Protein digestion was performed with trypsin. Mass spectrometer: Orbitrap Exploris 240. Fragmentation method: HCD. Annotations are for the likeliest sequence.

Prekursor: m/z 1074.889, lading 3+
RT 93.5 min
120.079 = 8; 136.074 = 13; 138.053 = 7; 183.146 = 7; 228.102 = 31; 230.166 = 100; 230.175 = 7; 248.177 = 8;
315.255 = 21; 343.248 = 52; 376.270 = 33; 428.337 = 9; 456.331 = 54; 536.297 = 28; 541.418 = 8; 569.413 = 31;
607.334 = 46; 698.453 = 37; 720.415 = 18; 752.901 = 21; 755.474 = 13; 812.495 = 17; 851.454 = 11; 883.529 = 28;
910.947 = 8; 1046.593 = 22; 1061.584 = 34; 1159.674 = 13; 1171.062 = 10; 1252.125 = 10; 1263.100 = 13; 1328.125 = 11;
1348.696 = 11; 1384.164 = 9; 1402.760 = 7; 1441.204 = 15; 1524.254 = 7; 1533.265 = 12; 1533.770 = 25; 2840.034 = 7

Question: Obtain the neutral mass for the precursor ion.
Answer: 3221.645 Da, the result of (m/z minus 1.00728) times 3.

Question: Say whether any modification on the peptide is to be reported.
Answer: Yes, this peptide carries a TMT 6/10/11-plex tag on the N-terminus, carbamidomethylation on C24 and a TMT 6/10/11-plex tag on K25.

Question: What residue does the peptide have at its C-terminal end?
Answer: K, lysine.

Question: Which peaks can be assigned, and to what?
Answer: 136.074 = Y immonium; 230.166 = cleaved tag; 315.255 = a1; 343.248 = b1; 376.270 = y1; 428.337 = a2; 456.331 = b2; 536.297 = y2; 541.418 = a3; 569.413 = b3; 607.334 = y3; 698.453 = b4; 720.415 = y4; 752.901 = y11++; 755.474 = b5; 812.495 = b6; 851.454 = y5; 883.529 = b7; 910.947 = y14++; 1046.593 = b8; 1061.584 = y7; 1159.674 = b9; 1252.125 = b21++; 1263.100 = y21++; 1348.696 = y10; 1384.164 = y23++; 1402.760 = b11

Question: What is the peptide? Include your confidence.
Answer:
* [+229.1629]-LLLEGGAYINESNDRGETPLMIAC[+57.0215]K[+229.1629]	99%

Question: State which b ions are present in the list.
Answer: b1, b2, b3, b4, b5, b6, b7, b8, b9, b11 and b21.

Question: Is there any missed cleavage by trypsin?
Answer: 1, located after R15.

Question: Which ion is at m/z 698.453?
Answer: m/z 698.453 represents b4, namely the first 4 residues (LLLE), charge 1+.

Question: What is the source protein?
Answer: Ankyrin repeat domain-containing protein 34B (Ankrd34b, Q3UUF8), residues 28 to 52.